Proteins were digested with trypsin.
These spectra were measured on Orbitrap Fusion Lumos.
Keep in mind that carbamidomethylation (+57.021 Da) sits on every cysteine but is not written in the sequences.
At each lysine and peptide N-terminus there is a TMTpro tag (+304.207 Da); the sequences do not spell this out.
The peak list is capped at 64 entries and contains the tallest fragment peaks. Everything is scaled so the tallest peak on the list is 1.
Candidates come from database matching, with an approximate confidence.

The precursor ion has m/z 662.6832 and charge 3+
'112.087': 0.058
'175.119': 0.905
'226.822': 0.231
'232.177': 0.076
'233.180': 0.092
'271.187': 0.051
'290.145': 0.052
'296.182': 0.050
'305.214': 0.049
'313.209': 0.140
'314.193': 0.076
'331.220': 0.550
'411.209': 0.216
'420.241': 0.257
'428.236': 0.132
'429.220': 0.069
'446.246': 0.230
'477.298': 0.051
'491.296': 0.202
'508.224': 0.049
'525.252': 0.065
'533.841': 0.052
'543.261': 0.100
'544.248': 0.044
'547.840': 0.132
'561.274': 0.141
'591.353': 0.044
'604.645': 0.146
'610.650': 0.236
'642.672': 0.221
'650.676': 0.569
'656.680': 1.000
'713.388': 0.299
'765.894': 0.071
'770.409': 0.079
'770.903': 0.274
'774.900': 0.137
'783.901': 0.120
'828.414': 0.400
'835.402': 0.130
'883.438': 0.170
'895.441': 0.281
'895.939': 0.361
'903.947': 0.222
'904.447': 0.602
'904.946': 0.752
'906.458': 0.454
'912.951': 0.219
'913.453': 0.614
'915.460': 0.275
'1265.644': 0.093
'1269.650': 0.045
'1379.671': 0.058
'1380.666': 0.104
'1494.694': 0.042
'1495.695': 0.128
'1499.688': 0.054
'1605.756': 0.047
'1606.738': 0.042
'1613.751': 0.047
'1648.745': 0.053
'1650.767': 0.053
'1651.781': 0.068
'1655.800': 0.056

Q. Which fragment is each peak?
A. 175.119: y_1+ +R, 331.220: y_2+ +R, 446.246: y_3+ +D, 561.274: y_4+ +D, 783.901: y_10++, 420.241: b_1+ +D, 491.296: b_3++ +KE, 547.840: b_4++ +I, 591.353: b_5++ +S, 713.388: b_7++ +ED, 770.903: b_8++ +D, 828.414: b_9++ +D, 906.458: b_10++ +R, 313.209: y_2-H2O+, 314.193: y_2-NH3+, 428.236: y_3-H2O+, 429.220: y_3-NH3+, 543.261: y_4-H2O+, 544.248: y_4-NH3+, 774.900: y_10-H2O++, 656.680: parent-H2O+++, 112.087: immonium R-NH3, 305.214: cleaved tag

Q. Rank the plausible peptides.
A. DKEISEDDDRR, 0.99

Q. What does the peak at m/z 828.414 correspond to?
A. The ion observed at m/z 828.414 is b_9++. It represents the first 9 residues (DKEISEDDD), charge 2+.

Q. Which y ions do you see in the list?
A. y1, y2, y3, y4 and y10.